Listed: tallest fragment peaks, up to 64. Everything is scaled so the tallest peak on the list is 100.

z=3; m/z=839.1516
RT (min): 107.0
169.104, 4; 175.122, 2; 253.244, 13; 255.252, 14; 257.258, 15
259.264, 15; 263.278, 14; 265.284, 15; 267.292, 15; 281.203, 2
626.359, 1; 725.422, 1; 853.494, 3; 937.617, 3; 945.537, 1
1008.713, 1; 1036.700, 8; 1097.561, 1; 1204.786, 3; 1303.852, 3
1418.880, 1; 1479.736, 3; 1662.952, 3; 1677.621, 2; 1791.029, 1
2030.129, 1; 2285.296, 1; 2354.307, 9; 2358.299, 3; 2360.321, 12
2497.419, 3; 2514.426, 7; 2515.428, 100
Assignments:
175.12 y1+ +R
626.36 y6+
725.42 y7+ +V
853.49 y8+ +Q
1097.56 y10+ +ED
1479.74 y14+
937.62 b3+ +[TMTpro]-K[TMTpro]LS
1036.70 b4+ +V
1204.79 b6+ +PA
1303.85 b7+ +V
1418.88 b8+ +D
1662.95 b10+ +ED
1791.03 b11+ +Q
945.54 b12++ +V
2030.13 b14-H2O+
2515.43 parent+
Best candidate: [TMTpro]-K[TMTpro]LSVPAVDEDQVSAPVPR - strong, 90%
Molecular formula: C99[13C]14H189N25[15N]4O34
Monoisotopic mass: 2514.4303 Da
Intensity explained: 49%
Bonds covered: 9 of 17
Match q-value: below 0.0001
Protein: ATP-binding cassette sub-family F member 1 (Abcf1, A0A9J7J6T0)
Species: Cricetulus griseus
Residues the ladder does not order: K1-S3, P5-A6, E9-D10, S13-P17

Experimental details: The sample analysed here came from Cricetulus griseus. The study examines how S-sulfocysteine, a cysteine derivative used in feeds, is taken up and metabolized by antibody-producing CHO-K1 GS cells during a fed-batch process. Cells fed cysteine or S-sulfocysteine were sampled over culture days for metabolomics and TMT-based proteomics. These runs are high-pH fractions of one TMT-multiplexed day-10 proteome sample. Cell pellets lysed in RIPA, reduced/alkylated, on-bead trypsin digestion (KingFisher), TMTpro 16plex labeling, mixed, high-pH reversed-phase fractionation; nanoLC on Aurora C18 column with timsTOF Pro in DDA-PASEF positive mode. Experimental condition: run type: fraction series; strain: CHO-K1 GS; material: cells; extract: tryptic peptides, high pH reversed-phase fraction; fraction: fraction 3. The sample was digested using trypsin. The instrument was timsTOF Pro.